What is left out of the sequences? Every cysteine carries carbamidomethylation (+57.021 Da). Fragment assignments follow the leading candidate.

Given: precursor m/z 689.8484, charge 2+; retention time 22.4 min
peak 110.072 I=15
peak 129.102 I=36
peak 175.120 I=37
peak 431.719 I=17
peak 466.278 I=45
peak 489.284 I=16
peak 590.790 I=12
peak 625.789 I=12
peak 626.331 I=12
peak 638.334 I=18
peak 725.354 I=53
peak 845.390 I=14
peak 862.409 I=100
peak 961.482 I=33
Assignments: 175.120 is y1; 466.278 is y3; 638.334 is y5; 725.354 is y6; 862.409 is y7; 431.719 is y7++; 961.482 is y8; 625.789 is y11++; 845.390 is y7-NH3; 110.072 is immonium H
Sequences that fit: {"KASMVHSGDYKR": 0.99}
Modifications: none; Molecular formula: C58H95N19O18S; Share of listed intensity explained: 82%; Source protein: Large ribosomal subunit protein bL35 (rpmI, P66278); Residues: 46-57; Organism: Streptococcus pneumoniae; Precursor neutral mass: 1377.682 Da; Residues the ladder does not order: A2-M4, G8-D9, Y10-K11

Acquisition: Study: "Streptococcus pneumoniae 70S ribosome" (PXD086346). This sample is of Streptococcus pneumoniae TIGR4 origin. Sample details: strain: TIGR4; material: purified 70S ribosome; extract: in-gel trypsin digest, three gel slices. Enzymatic digestion was performed using trypsin. What were the spectra measured on? Q Exactive HF.